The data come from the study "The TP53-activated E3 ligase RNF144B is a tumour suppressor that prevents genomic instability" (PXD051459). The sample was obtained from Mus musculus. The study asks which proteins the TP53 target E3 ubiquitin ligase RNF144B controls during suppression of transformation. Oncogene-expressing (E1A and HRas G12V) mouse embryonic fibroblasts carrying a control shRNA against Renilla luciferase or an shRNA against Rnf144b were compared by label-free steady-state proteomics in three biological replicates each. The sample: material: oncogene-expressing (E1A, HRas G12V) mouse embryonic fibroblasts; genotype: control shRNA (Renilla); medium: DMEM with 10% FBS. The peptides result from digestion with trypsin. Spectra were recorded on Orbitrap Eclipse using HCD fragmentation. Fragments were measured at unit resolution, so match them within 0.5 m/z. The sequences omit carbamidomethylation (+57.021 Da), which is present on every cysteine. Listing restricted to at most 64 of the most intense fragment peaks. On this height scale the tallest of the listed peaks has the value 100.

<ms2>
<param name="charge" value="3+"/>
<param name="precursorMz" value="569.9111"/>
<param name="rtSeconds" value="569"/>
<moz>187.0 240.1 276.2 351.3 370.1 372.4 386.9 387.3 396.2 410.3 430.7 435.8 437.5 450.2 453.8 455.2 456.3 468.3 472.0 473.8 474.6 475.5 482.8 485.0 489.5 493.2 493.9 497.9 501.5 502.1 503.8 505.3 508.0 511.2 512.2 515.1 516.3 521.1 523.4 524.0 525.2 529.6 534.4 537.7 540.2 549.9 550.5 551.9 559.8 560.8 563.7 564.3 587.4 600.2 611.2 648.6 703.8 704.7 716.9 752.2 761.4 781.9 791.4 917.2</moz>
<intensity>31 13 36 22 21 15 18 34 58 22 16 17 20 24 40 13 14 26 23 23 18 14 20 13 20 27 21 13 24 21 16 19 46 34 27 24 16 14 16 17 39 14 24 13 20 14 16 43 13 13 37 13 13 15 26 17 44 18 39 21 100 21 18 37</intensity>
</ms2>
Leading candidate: GEDGKEEGDEKEEEK
Probability: 99%
Precursor mass error: -0.2 ppm
Cleavages seen: 8 of 14
Species: Mus musculus
Precursor neutral mass: 1706.711 Da
Order taken from the database: G1-E2, G4-K5, E6-G8, E14-K15
Peak identities: {"761.4": "y13^2", "396.2": "y6^2", "508.0": "y13^3", "703.8": "y12^2", "453.8": "y7^2", "716.9": "b13^2", "917.2": "b9", "276.2": "y2", "187.0": "b2", "611.2": "y10^2", "534.4": "y4", "791.4": "y6", "524.0": "b10^2"}